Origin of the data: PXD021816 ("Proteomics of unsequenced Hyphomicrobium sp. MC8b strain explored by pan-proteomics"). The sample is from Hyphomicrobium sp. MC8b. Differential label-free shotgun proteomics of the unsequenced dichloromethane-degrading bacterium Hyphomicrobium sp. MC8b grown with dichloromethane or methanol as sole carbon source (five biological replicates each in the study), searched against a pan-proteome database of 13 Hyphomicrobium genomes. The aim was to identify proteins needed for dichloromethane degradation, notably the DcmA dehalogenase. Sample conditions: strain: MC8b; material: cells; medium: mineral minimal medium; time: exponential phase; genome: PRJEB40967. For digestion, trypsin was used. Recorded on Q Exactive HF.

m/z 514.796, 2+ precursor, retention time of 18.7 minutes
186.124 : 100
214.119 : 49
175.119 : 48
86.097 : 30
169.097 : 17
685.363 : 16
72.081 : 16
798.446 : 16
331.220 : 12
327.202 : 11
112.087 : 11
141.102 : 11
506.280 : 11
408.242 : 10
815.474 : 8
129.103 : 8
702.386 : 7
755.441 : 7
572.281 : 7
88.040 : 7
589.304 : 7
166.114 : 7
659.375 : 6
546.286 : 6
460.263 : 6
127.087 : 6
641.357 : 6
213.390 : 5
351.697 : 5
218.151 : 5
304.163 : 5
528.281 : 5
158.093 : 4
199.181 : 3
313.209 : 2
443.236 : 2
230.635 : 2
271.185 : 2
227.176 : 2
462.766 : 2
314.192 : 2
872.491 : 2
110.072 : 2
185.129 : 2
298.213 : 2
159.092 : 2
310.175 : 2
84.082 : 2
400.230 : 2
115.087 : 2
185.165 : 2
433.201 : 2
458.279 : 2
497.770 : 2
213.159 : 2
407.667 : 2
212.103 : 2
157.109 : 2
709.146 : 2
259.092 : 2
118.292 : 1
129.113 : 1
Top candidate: NVILEERR
Match confidence: 99%
Modifications: none
Chemical formula: C43H77N15O14
Share of listed intensity explained: 76%
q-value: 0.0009
Protein match: Peptidase M16 domain-containing protein (HYPDE_36608, N0B7K5)
Location: 207-214
Observed mass: 1027.577 Da
Order not shown by the fragments: N1-V2
Peaks accounted for: 72.081 is imm(V), 86.097 is imm(L/I), 112.087 is imm(R-NH3), 129.113 is imm(R), 157.109 is y(1)-H2O, 158.093 is y(1)-NH3, 175.119 is y(1), 185.165 is int(VI-CO), 186.124 is a(2), 199.181 is int(IL-CO), 213.159 is int(VI), 214.119 is b(2), 227.176 is int(IL), 259.092 is int(EE), 310.175 is b(3)-NH3, 313.209 is y(2)-H2O, 314.192 is y(2)-NH3, 327.202 is b(3), 331.220 is y(2), 351.697 is y(5)++, 408.242 is y(6)++, 443.236 is y(3)-NH3, 460.263 is y(3), 506.280 is p-NH3++, 528.281 is int(LEER), 572.281 is y(4)-NH3, 589.304 is y(4), 685.363 is y(5)-NH3, 702.386 is y(5), 798.446 is y(6)-NH3, 815.474 is y(6)